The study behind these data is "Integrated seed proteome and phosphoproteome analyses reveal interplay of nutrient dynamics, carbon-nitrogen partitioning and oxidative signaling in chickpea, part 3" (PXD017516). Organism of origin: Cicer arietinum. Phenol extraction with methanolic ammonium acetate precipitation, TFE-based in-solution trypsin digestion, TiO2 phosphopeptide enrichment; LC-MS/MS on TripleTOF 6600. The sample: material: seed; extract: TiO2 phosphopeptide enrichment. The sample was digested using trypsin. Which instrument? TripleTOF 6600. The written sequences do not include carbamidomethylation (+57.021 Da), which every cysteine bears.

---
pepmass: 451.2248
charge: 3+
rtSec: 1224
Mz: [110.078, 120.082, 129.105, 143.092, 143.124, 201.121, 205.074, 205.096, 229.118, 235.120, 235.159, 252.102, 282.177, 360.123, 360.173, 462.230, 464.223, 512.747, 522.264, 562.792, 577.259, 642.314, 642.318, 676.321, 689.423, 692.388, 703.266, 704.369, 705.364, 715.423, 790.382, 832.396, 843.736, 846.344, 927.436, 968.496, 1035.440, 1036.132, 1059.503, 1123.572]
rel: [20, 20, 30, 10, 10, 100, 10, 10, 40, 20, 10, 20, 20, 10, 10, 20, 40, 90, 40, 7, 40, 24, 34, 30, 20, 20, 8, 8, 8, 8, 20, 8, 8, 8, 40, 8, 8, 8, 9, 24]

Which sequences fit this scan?
DLVPHNVDGTER
Confidence in the match: 99%

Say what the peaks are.
201.121: a2 | 229.118: b2 | 235.120: PH internal | 462.230: y4 | 464.223: y8(2+) | 512.747: y9(2+) | 577.259: y5 | 676.321: y6 | 790.382: y7 | 927.436: y8

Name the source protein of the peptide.
Alpha-dioxygenase 1 (LOC101490863, A0A1S2XH76), residues 466 to 477; it is shared, with other genes numbering 1.